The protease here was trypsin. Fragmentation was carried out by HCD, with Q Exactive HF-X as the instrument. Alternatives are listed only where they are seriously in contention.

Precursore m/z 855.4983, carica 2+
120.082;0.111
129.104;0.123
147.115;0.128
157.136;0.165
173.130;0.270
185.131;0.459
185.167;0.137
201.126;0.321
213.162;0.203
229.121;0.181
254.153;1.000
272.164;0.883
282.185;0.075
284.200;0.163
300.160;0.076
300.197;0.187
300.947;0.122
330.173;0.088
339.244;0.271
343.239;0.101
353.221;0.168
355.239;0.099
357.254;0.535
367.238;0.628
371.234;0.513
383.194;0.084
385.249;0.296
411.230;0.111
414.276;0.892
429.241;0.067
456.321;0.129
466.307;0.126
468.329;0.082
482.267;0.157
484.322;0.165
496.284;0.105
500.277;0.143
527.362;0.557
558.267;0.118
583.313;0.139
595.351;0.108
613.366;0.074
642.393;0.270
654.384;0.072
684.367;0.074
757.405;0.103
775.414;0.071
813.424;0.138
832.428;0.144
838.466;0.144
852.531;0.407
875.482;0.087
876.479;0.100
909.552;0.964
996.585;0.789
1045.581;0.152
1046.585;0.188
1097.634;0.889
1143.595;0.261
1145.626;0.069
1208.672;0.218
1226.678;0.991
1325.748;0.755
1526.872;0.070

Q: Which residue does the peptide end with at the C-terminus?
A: It is lysine (K).

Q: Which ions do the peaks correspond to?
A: 147.115: y1, 357.254: y3, 414.276: y4, 527.362: y5, 642.393: y6, 852.531: y8, 909.552: y9, 996.585: y10, 1097.634: y11, 1226.678: y12, 1325.748: y13, 185.131: b2, 272.164: b3, 385.249: b4, 484.322: b5, 613.366: b6, 129.104: y1-H2O, 339.244: y3-H2O, 1208.672: y12-H2O, 254.153: b3-H2O, 367.238: b4-H2O, 466.307: b5-H2O, 595.351: b6-H2O, 157.136: a2, 456.321: a5, 173.130: internal SI-CO, 185.167: internal IV-CO, 201.126: internal SI, 213.162: internal IV, 229.121: internal VE, 282.185: internal SIV-H2O, 300.197: internal SIV, 371.234: internal ASIV, 429.241: internal SIVE, 496.284: internal PIDIG

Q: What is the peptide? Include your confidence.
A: IASIVETSGPIDIGPLK (confidence 99%)

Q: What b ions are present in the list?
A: b2, b3, b4, b5 and b6.

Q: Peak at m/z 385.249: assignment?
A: Identity of m/z 385.249: b4 - the first 4 residues (IASI), charge 1+.

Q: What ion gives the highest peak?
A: At m/z 254.153: b3-H2O, corresponding to the first 3 residues (IAS), charge 1+ after loss of water.